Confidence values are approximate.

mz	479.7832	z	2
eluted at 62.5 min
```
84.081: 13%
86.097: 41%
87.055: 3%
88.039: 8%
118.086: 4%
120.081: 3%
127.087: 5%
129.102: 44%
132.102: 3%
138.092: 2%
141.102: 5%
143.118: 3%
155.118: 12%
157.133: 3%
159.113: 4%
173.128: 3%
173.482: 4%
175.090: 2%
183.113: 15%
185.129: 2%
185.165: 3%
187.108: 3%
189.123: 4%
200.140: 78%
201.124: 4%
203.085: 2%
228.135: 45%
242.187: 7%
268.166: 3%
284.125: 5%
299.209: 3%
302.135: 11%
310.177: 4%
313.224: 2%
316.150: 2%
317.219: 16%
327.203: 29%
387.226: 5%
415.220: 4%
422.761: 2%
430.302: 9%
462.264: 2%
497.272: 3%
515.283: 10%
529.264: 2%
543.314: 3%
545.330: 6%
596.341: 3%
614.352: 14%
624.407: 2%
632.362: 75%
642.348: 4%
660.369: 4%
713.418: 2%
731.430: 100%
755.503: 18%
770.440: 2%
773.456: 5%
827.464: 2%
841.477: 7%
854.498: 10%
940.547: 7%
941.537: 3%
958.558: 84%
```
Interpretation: NLVSDIKAV 99%
Chemical formula: C42H75N11O14
Mass error: +2.4 ppm
Intensity explained: 75%
Bond coverage: 8 of 8
Taxon: Homo sapiens
Measured neutral mass: 957.552 Da
Order not shown by the fragments: none
Assigned peaks: 118.09 [y1] | 189.12 [y2] | 317.22 [y3] | 430.30 [y4] | 545.33 [y5] | 632.36 [y6] | 731.43 [y7] | 422.76 [y8(2+)] | 228.14 [b2] | 327.20 [b3] | 529.26 [b5] | 642.35 [b6] | 770.44 [b7] | 841.48 [b8] | 614.35 [y6-18] | 713.42 [y7-18] | 310.18 [b3-17] | 87.06 [a1] | 200.14 [a2] | 299.21 [a3] | 958.56 [precursor] | 159.11 [int. VS-28] | 187.11 [int. VS] | 242.19 [int. IK] | 284.13 [int. VSD-18] | 302.14 [int. VSD] | 313.22 [int. IKA] | 316.15 [int. SDI] | 415.22 [int. LVSD] | 84.08 [Imm-K-17] | 86.10 [Imm-L/I] | 88.04 [Imm-D]

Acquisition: The biological source of the sample is Homo sapiens. Experimental condition: run type: fraction series; strain: SK-N-MC expressing HLA-A*02:01; material: cells; health: Ewing sarcoma; treatment: untreated; extract: HLA class I peptides (bb7.2 immunoprecipitation); fraction: 3. Digestion: none; peptides measured without protease treatment. MS used: Orbitrap Fusion.